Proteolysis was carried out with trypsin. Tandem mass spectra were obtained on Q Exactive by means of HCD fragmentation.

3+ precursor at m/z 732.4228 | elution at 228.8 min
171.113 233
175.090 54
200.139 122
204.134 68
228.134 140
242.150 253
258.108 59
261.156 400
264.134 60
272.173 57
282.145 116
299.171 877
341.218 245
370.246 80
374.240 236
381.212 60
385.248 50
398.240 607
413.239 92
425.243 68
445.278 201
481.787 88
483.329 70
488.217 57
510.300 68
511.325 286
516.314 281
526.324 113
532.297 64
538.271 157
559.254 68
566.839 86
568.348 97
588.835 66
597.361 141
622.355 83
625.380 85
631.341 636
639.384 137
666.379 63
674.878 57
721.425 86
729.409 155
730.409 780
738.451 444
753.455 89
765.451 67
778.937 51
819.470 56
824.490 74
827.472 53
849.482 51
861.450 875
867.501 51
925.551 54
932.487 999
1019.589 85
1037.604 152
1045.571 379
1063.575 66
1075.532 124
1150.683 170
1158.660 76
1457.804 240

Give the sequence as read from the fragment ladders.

For precursor m/z 732.4228 and charge 3+: neutral mass 2194.247 Da.

With water plus a proton (19.018) as the starting point, the y ladder from the C-terminus reads:
y2 204.134: +185.116 = a gap that fits G + K (order open)
y3 261.156: +57.022 = G
y4 374.240: +113.084 = L/I
y5 445.278: +71.038 = A
y6 516.314: +71.036 = A
y7 631.341: +115.027 = D
y8 730.409: +99.068 = V
y9 861.450: +131.041 = M
y10 932.487: +71.037 = A
y11 1045.571: +113.084 = L/I
y12 1158.660: +113.089 = L/I
y? 1457.804: +299.144 = a gap that fits L/I + W (order open)
Gap between the last y ion and the whole peptide (MH+): 737.45 = an unassigned stretch

The b ladder begins at 1.007 (a proton) and is read from the N-terminus:
b2 171.113: +170.106 = a gap that fits A + V, or G + L/I (order open)
b3 299.171: +128.058 = Q
b4 398.240: +99.069 = V
b5 511.325: +113.085 = L/I
b6 639.384: +128.059 = Q
b7 738.451: +99.067 = V
b? 1037.604: +299.153 = a gap that fits L/I + W (order open)
b? 1150.683: +113.079 = L/I

Sequence with mass gaps: [170.106]QVLQV[299.153]LLAMVDAALG[185.116]. L stands for leucine or isoleucine, which have the same mass.

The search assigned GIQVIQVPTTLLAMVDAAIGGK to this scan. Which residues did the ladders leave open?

The gap of 170.106 is GI, calculated 170.106.
The gap of 299.153 is PTT, calculated 299.148.
The gap of 185.116 is GK, calculated 185.116.
Its calculated mass is 2194.240 Da, and the precursor gives 2194.247.

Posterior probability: 99%
Interpreted peaks:
204.134,y2
261.156,y3
374.240,y4
445.278,y5
516.314,y6
631.341,y7
730.409,y8
861.450,y9
932.487,y10
1045.571,y11
1158.660,y12
1457.804,y15
729.409,y15(2+)
778.937,y16(2+)
171.113,b2
299.171,b3
398.240,b4
511.325,b5
639.384,b6
738.451,b7
1037.604,b10
1150.683,b11
282.145,b3-NH3
381.212,b4-NH3
622.355,b6-NH3
721.425,b7-NH3
1019.589,b10-H2O
370.246,a4
483.329,a5
200.139,internal QV-CO
228.134,internal QV
242.150,internal IQ
258.108,internal DAA
341.218,internal IQV
413.239,internal PTTL
526.324,internal PTTLL
597.361,internal PTTLLA